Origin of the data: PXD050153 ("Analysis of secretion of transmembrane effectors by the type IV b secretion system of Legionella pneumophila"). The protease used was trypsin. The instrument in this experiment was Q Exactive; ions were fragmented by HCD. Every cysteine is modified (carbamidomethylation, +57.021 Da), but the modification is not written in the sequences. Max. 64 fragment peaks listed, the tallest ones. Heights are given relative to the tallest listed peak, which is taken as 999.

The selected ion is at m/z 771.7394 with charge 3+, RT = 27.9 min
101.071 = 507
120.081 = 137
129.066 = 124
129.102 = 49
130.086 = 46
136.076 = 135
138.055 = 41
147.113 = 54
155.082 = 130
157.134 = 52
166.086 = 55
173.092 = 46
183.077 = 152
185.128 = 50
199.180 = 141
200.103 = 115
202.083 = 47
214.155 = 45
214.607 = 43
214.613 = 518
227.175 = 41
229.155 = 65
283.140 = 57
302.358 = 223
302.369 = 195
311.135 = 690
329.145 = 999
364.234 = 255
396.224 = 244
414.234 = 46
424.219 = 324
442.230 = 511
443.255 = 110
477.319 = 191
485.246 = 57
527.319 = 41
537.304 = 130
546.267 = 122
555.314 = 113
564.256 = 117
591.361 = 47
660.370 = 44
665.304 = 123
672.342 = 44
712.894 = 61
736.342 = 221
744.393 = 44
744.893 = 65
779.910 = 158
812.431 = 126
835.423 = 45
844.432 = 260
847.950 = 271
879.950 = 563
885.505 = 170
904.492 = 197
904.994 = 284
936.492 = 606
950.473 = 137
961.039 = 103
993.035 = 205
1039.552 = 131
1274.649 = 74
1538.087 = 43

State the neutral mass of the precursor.
Neutral mass = 3 × (m/z − 1.00728) = 2312.196 Da.

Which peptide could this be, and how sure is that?
EAQIIAEAGRPGAVTIATNM(ox)AGR - high

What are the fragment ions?
* 329.145 = b3
* 311.135 = b3-H2O
* 936.492 = y19++
* 879.950 = y18++
* 442.230 = b4
* 101.071 = Q immonium
* 424.219 = b4-H2O
* 904.994 = y19-CH4SO++ isotope
* 847.950 = y18-CH4SO++
* 844.432 = y17++
* 736.342 = y7
* 993.035 = y20++
* 904.492 = y19-CH4SO++
* 779.910 = y16++
* 183.077 = b2-H2O
* 199.180 = internal II-CO
* 950.473 = y9
* 1039.552 = b10
* 537.304 = b5-H2O
* 155.082 = internal PG
* 812.431 = y17-CH4SO++
* 129.066 = internal AG
* 665.304 = y6
* 564.256 = y5
* 200.103 = internal AQ
* 555.314 = b5
* 961.039 = y20-CH4SO++
* 1274.649 = y13
* 744.893 = y15++ isotope
* 157.134 = internal IA-CO
* 185.128 = internal IA
* 173.092 = a2
* 414.234 = a4
* 835.423 = y17-H2O++
* 744.393 = y15++
* 672.342 = y7-CH4SO
* 227.175 = internal II
* 527.319 = a5

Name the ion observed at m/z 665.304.
That peak, m/z 665.304, is y6: the last 6 residues (TNMAGR), charge 1+.

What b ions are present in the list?
b3, b4, b5 and b10.